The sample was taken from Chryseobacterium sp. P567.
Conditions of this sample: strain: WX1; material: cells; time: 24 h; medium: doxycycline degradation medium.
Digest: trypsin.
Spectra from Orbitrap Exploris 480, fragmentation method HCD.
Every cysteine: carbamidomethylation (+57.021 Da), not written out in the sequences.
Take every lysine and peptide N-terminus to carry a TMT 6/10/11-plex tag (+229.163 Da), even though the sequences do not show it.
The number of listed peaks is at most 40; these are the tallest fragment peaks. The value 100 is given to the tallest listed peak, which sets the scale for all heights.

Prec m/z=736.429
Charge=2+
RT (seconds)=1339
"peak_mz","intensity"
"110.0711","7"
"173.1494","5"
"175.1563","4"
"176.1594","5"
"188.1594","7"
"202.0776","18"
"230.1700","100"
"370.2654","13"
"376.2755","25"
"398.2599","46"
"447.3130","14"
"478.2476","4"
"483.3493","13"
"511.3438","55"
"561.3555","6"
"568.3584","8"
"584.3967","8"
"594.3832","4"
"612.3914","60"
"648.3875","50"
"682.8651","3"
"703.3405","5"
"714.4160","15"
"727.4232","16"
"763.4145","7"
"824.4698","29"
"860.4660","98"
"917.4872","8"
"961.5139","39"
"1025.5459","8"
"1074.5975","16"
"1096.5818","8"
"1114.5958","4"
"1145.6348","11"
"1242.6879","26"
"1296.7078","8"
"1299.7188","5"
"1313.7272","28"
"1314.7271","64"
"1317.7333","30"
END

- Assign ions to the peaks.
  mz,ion
376.2755,y1+ +K
447.3130,y2+ +A
561.3555,y3+ +N
648.3875,y4+ +S
763.4145,y5+ +D
860.4660,y6+ +P
961.5139,y7+ +T
1074.5975,y8+ +L
1145.6348,y9+ +A
398.2599,b2+ +PA
511.3438,b3+ +L
612.3914,b4+ +T
824.4698,b6+ +PD
1025.5459,b8+ +SN
1096.5818,b9+ +A
594.3832,b4-H2O+
370.2654,a2+
483.3493,a3+
584.3967,a4+
727.4232,parent-H2O++
230.1700,intact tag

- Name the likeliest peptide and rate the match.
  PALTPDSNAK
Match confidence: 0.99

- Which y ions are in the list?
  y1, y2, y3, y4, y5, y6, y7, y8 and y9.

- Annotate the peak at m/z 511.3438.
  m/z 511.3438 represents b3+, namely the first 3 residues (PAL), charge 1+.

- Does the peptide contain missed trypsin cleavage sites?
  No.